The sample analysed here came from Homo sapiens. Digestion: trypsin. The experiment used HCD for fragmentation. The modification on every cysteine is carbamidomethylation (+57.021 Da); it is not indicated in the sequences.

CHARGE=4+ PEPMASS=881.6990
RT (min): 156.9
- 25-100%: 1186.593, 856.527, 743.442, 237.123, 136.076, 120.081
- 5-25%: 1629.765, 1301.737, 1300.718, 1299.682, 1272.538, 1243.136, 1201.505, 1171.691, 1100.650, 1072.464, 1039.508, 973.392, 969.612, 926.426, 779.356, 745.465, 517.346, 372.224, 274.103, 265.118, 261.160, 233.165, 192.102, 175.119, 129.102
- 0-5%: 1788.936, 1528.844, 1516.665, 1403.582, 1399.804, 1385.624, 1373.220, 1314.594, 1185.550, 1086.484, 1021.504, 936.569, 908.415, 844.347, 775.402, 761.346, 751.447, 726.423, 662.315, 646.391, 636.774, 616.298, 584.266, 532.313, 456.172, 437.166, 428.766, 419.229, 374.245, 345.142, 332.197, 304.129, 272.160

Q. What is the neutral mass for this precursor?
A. 3522.767 Da = 4 × (m/z − 1.00728).

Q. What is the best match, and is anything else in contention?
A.
1) YTGN[Deamidated]ASALFILPDQDKMEEVEAMLLPETLKR: 0.98

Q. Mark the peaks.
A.
175.119  y1
517.346  y4
646.391  y5
743.442  y6
372.224  y6 2+
856.527  y7
428.766  y7 2+
969.612  y8
1100.650  y9
1171.691  y10
1300.718  y11
1399.804  y12
1528.844  y13
1788.936  y15
1186.593  y20 2+
1243.136  y21 2+
1299.682  y22 2+
1373.220  y23 2+
265.118  b2
437.166  b4
779.356  b8
926.426  b9
1039.508  b10
726.423  y6-NH3
304.129  b3-H2O
761.346  b8-H2O
908.415  b9-H2O
1021.504  b10-H2O
237.123  a2
233.165  LF-CO internal
261.160  LF internal
272.160  SAL internal
274.103  TGN[Deamidated] internal
332.197  ALF internal
345.142  TGN[Deamidated]A internal
374.245  LFI internal
419.229  SALF internal
456.172  PDQD internal
584.266  PDQDK internal
120.081  immonium F
136.076  immonium Y

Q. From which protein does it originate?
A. Alpha-1-antichymotrypsin (SERPINA3, P01011), residues 268 to 298.